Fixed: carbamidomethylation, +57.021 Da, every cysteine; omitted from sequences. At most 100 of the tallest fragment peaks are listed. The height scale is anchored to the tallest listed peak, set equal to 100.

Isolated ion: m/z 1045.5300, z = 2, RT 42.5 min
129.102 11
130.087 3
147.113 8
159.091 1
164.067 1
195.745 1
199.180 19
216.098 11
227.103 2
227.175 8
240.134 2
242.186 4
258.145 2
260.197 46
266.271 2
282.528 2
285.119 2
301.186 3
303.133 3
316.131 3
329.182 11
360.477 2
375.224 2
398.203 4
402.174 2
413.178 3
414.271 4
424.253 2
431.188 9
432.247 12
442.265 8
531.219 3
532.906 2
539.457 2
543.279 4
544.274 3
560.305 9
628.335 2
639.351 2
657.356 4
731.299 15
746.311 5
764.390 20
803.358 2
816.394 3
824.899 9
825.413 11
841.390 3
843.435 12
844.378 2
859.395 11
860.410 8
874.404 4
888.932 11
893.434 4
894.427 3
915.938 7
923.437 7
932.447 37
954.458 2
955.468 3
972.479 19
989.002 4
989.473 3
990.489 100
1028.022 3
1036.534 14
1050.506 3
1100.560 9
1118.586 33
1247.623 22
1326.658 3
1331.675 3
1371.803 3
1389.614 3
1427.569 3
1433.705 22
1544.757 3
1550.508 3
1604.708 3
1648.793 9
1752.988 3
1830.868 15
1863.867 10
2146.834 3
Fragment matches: y(9) = 990.489, y(2) = 260.197, y(17)^2 = 932.447, y(10) = 1118.586, y(12) = 1433.705, y(11) = 1247.623, y(7) = 764.390, b(9) = 972.479, a(2) = 199.180, b(17) = 1830.868, precursor-H2O^2 = 1036.534, y(4) = 432.247, b(8) = 843.435, int. ISGA = 329.182, y(1)-H2O = 129.102, y(16)^2 = 888.932, int. SQ = 216.098, y(17) = 1863.867, b(10) = 1100.560, y(14) = 1648.793, y(5) = 560.305, y(14)^2 = 824.899, y(1) = 147.113, b(2) = 227.175, y(15)^2 = 860.410, b(5) = 442.265, y(17)-H2O^2 = 923.437, b(17)^2 = 915.938, y(5)-NH3 = 543.279, b(7) = 657.356, a(5) = 414.271, y(8) = 893.434, y(2)-H2O = 242.186, y(1)-NH3 = 130.087, int. SQWE = 531.219, b(12) = 1326.658, y(14)-NH3^2 = 816.394, int. WE = 316.131, b(7)-H2O = 639.351, b(9)-H2O = 954.458, int. EK-H2O = 240.134, int. SQW = 402.174, y(3) = 375.224, int. EK = 258.145, b(5)-H2O = 424.253, int. PE = 227.103, immonium W = 159.091
Assignment: LISGASQWEKPEGFQGDLK, probability 99%
Precursor mass error: -1.2 ppm
Explained intensity: 80%
Bonds covered: 15 of 18
Protein match: WW domain-binding protein 4 (WBP4, O75554)
Protein positions: 143-161
Species: Homo sapiens
Measured neutral mass: 2089.045 Da

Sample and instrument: organism=Homo sapiens. Fragmentation: HCD.